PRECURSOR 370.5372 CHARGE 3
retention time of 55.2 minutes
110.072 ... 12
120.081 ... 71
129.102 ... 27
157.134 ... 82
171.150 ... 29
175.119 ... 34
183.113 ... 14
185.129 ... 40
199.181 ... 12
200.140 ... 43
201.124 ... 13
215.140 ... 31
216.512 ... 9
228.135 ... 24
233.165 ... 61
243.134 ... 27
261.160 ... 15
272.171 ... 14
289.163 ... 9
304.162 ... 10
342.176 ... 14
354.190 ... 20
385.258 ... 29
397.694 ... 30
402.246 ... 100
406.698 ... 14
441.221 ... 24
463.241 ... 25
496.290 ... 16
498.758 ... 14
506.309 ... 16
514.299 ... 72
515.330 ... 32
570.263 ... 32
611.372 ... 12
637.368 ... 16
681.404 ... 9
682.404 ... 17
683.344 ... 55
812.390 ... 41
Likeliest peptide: LALELEHER (99%)
Elemental formula: C48H80N14O16
Share of listed intensity explained: 37%
Backbone bonds with an ion: 8 of 8
Organism: Mus musculus
Precursor neutral mass: 1108.590 Da
Order taken from the database: none
Fragment annotation:
110.072 ... 12 <imm(H)>
120.081 ... 71 <?>
129.102 ... 27 <?>
157.134 ... 82 <a2>
171.150 ... 29 <?>
175.119 ... 34 <y1>
183.113 ... 14 <?>
185.129 ... 40 <b2>
199.181 ... 12 <?>
200.140 ... 43 <?>
201.124 ... 13 <?>
215.140 ... 31 <?>
216.512 ... 9 <?>
228.135 ... 24 <?>
233.165 ... 61 <?>
243.134 ... 27 <?>
261.160 ... 15 <?>
272.171 ... 14 <?>
289.163 ... 9 <?>
304.162 ... 10 <y2>
342.176 ... 14 <y5 2+>
354.190 ... 20 <?>
385.258 ... 29 <?>
397.694 ... 30 <y6-H2O 2+>
402.246 ... 100 <?>
406.698 ... 14 <y6 2+>
441.221 ... 24 <y3>
463.241 ... 25 <y7 2+>
496.290 ... 16 <?>
498.758 ... 14 <y8 2+>
506.309 ... 16 <?>
514.299 ... 72 <?>
515.330 ... 32 <?>
570.263 ... 32 <y4>
611.372 ... 12 <?>
637.368 ... 16 <?>
681.404 ... 9 <?>
682.404 ... 17 <?>
683.344 ... 55 <y5>
812.390 ... 41 <y6>

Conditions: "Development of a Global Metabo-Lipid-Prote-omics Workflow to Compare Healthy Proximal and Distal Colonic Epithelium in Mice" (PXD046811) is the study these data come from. The analysed material came from Mus musculus. Sample details: genotype: wild type; health: healthy. Proteins were digested with trypsin. Acquisition details: instrument Q Exactive HF-X, fragmentation HCD.